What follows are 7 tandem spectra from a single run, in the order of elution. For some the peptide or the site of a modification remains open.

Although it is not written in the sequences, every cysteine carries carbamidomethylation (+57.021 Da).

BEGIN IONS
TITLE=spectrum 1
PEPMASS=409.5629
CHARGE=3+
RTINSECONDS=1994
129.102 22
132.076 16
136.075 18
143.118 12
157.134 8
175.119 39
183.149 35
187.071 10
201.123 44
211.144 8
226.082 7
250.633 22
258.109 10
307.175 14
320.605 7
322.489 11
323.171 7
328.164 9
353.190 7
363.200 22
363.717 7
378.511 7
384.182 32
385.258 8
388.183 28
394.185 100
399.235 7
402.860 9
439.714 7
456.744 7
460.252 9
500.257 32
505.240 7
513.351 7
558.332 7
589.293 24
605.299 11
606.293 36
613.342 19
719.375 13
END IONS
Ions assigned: -
First choice: no reliable match

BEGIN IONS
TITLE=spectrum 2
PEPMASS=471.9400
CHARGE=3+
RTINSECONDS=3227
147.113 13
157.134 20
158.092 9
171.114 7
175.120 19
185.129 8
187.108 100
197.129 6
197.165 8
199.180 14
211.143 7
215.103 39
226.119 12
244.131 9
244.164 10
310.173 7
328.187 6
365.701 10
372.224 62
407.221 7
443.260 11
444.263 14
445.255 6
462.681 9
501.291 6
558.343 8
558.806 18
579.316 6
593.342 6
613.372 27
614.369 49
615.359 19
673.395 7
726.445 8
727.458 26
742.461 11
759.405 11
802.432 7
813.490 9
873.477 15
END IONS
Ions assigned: y1 175.120, y5 673.395, y6 802.432, y7 873.477, y8(2+) 501.291, y9(2+) 558.806, b2 185.129, y1-NH3 158.092, a2 157.134
First choice: ALIDKAEQELKR [near certain]
Precursor error: -0.4 ppm; Matched intensity: 17%
Further peaks fit a co-eluting peptide: DVIGLAPGAK [z=2] - y1 147.113, b2 215.103, b3 328.187, y4 372.224, y5 443.260, y7 613.372

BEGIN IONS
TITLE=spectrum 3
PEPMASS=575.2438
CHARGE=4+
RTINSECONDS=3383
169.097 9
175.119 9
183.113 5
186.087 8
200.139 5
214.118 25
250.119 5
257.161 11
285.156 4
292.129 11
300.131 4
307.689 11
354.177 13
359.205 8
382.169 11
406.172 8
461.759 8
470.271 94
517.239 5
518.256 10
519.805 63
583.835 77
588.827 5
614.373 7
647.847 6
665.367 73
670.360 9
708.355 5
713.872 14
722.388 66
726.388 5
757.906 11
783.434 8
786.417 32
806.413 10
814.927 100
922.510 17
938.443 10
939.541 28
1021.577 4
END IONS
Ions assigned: -
First choice: no reliable match

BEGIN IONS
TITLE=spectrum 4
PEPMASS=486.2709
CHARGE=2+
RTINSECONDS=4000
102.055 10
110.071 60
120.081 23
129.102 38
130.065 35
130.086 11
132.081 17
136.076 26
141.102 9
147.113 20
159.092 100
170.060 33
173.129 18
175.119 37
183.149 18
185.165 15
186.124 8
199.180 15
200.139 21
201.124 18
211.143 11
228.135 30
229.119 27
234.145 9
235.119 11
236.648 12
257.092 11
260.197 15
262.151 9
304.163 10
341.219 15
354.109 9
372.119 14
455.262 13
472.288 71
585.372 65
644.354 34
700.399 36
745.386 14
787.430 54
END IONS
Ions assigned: y1 175.119, y5 644.354, b2 229.119, a2 201.124, immonium E 102.055
First choice: VEVPVLCR [long shot]
Further peaks fit a co-eluting peptide: WSDLPLSR [z=2] - y2 262.151, y4 472.288, y5 585.372, y6 700.399, y7 787.430

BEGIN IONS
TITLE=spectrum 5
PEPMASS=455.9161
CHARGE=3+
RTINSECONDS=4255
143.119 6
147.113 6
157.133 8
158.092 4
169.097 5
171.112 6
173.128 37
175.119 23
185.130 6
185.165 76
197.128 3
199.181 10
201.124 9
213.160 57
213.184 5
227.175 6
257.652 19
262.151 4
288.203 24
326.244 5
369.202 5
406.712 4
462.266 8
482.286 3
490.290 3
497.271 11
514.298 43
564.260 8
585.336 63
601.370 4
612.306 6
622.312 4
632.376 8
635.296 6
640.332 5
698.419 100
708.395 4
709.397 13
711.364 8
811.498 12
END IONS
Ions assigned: y1 175.119, y2 262.151, y4 462.266, y6 632.376, b4 564.260, b5 635.296, y1-NH3 158.092
First choice: RMFEAVGLTVSR [likely]

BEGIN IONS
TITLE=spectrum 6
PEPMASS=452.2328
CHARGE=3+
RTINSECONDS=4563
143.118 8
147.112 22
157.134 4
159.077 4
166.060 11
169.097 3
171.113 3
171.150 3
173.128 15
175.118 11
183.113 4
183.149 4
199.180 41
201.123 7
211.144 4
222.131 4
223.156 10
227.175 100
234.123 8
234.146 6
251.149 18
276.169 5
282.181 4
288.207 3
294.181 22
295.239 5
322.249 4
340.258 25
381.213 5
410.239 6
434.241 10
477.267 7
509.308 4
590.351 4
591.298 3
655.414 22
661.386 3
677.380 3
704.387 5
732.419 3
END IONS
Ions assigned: y1 147.112, y2 234.146, y5 477.267, y6 590.351, y7 661.386, y8 732.419, b2 159.077
First choice: SASDVYAALSGVSK [very likely]
Precursor error: -0.8 ppm; Matched intensity: 11%

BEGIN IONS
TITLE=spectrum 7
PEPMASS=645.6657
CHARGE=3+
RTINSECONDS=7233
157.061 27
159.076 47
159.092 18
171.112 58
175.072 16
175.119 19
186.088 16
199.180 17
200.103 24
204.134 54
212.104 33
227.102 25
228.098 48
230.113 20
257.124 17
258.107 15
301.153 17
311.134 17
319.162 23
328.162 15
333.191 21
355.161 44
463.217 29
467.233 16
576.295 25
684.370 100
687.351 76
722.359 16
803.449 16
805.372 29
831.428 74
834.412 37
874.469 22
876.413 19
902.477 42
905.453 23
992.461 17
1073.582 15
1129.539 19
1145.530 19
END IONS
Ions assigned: y2 333.191, y5 687.351, y6 834.412, y7 905.453, b6 684.370, b7 831.428, b8 902.477, int(PEQ) 355.161, immonium W 159.092
First choice: DRVLAEFAQAFPEQWK [very likely]
Precursor error: +3.4 ppm; Matched intensity: 37%

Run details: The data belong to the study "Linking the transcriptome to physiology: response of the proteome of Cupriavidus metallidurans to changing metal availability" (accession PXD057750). Taxon: Cupriavidus metallidurans CH34. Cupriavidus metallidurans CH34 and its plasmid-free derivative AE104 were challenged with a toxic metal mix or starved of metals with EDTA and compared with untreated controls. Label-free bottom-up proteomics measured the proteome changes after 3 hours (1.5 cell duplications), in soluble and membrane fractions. Protein cleavage by trypsin. Mass spectrometer: Orbitrap Exploris 480. Fragmentation method: HCD.